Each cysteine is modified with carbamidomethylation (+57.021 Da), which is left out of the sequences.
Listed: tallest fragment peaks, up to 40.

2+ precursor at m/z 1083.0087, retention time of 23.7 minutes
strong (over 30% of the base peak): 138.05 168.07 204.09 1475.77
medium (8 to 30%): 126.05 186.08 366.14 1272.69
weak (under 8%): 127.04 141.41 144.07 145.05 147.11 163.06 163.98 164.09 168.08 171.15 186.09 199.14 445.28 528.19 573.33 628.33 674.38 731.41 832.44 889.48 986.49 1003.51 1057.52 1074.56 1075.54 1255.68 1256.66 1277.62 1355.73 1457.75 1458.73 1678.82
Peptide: VVAN(HexNAc2Hex3)GTGTQGQLK (90%)
Modified residues: an N-glycan of composition HexNAc2Hex3 on N4
Formula: C87H149N19O44
Monoisotopic mass: 2164.0006 Da
Source protein: Beta-glucuronidase (GUSB, P08236)
Residues: 269-281
Organism: Homo sapiens
Order taken from the database: G10-L12
Fragment matches: 138.05 [oxonium HexNAc fragment] | 144.07 [oxonium HexNAc fragment] | 147.11 [y1] | 168.07 [oxonium HexNAc-2H2O] | 171.15 [a2] | 186.08 [oxonium HexNAc-H2O] | 199.14 [b2] | 204.09 [oxonium HexNAc] | 366.14 [oxonium HexHexNAc] | 445.28 [y4] | 528.19 [oxonium Hex2HexNAc] | 573.33 [y5] | 674.38 [y6] | 731.41 [y7] | 832.44 [y8] | 889.48 [y9] | 986.49 [y10-17] | 1003.51 [y10] | 1057.52 [y11-17] | 1074.56 [y11] | 1272.69 [Y0] | 1475.77 [Y1]

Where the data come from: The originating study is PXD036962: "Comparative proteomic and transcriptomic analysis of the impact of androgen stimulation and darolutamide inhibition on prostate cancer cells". Sample species: Homo sapiens. Sample details: strain: VCaP; material: prostate cancer cell line. Protease: trypsin. Acquired on Q Exactive Plus with HCD.